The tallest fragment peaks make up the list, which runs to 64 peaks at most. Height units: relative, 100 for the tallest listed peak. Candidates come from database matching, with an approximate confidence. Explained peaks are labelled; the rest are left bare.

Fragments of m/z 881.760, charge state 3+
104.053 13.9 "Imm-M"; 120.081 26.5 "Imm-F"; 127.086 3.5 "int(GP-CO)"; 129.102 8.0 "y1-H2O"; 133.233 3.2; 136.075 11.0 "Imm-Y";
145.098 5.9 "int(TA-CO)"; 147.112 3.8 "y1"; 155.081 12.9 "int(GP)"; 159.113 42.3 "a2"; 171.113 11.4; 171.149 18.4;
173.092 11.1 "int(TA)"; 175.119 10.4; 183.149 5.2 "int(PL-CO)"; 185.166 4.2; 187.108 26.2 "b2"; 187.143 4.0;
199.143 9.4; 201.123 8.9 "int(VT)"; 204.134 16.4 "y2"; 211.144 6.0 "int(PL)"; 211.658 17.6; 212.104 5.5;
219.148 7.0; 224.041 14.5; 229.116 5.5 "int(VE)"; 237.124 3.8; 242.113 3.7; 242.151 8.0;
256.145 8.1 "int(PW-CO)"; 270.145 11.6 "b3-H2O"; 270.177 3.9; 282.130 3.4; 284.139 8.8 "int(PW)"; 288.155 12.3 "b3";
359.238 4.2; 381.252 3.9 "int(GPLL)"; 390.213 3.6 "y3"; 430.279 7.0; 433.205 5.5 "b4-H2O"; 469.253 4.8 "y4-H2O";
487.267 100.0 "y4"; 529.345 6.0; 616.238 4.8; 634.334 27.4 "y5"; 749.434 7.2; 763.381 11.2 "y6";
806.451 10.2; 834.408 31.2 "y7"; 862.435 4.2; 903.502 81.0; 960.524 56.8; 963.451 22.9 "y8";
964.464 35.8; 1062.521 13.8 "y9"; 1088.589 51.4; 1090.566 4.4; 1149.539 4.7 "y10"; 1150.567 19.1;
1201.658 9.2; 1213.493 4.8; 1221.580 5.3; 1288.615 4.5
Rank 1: SVTYGPLLTDGSMTASVEAEFPWGK
Certainty: secure
Modified residues: none
Elemental formula: C119H179N27O39S
Share of listed intensity explained: 52%
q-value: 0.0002
Protein match: Uncharacterized membrane protein YvbJ (yvbJ, O32247)
Protein positions: 278-302
Precursor neutral mass: 2642.258 Da
Order not shown by the fragments: S1-V2, Y4-A15

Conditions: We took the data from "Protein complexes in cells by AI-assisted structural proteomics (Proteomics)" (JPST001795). Sample species: Bacillus subtilis subsp. subtilis str. 168. Experimental condition: strain: 168. The digest was prepared with trypsin. The instrument in this experiment was Q Exactive.